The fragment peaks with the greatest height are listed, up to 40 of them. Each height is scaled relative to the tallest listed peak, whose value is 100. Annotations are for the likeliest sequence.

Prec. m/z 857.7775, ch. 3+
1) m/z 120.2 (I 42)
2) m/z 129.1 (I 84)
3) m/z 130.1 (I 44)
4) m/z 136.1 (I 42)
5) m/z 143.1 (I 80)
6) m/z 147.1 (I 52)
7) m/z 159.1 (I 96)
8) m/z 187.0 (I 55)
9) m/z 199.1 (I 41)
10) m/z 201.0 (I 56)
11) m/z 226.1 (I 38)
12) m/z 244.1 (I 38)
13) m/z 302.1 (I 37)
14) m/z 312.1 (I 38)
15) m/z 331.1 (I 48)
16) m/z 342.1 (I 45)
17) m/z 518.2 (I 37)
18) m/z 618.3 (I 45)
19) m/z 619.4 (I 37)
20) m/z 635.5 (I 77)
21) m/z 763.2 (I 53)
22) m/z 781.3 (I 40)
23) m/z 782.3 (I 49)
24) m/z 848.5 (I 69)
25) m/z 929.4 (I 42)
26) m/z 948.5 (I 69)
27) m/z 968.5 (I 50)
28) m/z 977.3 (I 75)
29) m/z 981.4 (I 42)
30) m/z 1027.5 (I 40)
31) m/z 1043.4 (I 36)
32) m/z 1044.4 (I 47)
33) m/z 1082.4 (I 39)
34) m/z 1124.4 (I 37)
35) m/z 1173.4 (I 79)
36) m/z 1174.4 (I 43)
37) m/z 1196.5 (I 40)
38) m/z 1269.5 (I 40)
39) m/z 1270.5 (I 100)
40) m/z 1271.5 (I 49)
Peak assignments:
y7 763.2
y11 1173.4
y18^2 948.5
y19^2 977.3
y20^2 1027.5
b4 518.2
b12 1270.5
b12^2 635.5
a1 143.1
imm(F) 120.2
y11+i 1174.4
b12+i 1271.5
Interpretation: (cam)-LEM(ox)ATGPPGTLEKPTIVPSAFGER, 30% or LE(cam)M(ox)ATGPPGTLEKPTIVPSAFGER, 5% or something else, 65%
Neutral mass: 2570.311 Da

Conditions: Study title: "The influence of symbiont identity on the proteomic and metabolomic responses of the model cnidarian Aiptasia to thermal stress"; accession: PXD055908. The sample analysed here came from Exaiptasia diaphana. Experimental condition: material: host tissue fraction (symbionts removed). Proteins were proteolysed with trypsin. Peptides were fragmented with HCD and the spectra were recorded on Orbitrap Fusion Lumos. MS2 resolution: low (0.5 m/z tolerance).